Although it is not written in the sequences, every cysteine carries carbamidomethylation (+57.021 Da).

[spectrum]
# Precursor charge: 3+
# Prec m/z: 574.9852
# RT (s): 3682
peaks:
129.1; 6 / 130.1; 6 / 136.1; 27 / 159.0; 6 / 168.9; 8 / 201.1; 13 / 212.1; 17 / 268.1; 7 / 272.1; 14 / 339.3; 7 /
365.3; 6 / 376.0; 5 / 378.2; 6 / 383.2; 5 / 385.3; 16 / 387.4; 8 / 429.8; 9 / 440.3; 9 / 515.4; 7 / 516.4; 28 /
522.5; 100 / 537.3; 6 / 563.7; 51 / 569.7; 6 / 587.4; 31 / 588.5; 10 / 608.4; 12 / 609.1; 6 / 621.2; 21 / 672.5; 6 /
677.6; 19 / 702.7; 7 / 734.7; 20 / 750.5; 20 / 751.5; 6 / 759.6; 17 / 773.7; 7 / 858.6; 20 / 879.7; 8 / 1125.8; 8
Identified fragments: 159.0 -> b2+, 376.0 -> y10+++, 387.4 -> y3+, 429.8 -> y7++, 515.4 -> y4+, 522.5 -> y14+++, 563.7 -> y10++, 621.2 -> y11++, 677.6 -> y12++, 734.7 -> y13++, 759.6 -> y6+, 858.6 -> y7+, 1125.8 -> y10+
Ranking: {"ASPNLDPAVVEDKVLR": "very high"}
Modifications: none
From protein: NADH-quinone oxidoreductase, E subunit (Mchl_1210, B7KQ62)
Protein positions: 287-302
Taxon: Methylorubrum extorquens
Neutral mass: 1721.934 Da
Residues the ladder does not order: A1-S2, P7-V9, E11-D12, V14-R16

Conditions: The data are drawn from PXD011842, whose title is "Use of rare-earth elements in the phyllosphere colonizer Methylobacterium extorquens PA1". This sample is of Methylorubrum extorquens PA1 origin. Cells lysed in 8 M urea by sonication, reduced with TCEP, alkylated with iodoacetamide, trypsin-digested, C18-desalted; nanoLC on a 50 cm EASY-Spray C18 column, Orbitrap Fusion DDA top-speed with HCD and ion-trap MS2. Proteins were subjected to digestion with trypsin. Data were collected with HCD fragmentation on Orbitrap Fusion. Fragments were measured at unit resolution, so match them within 0.5 m/z.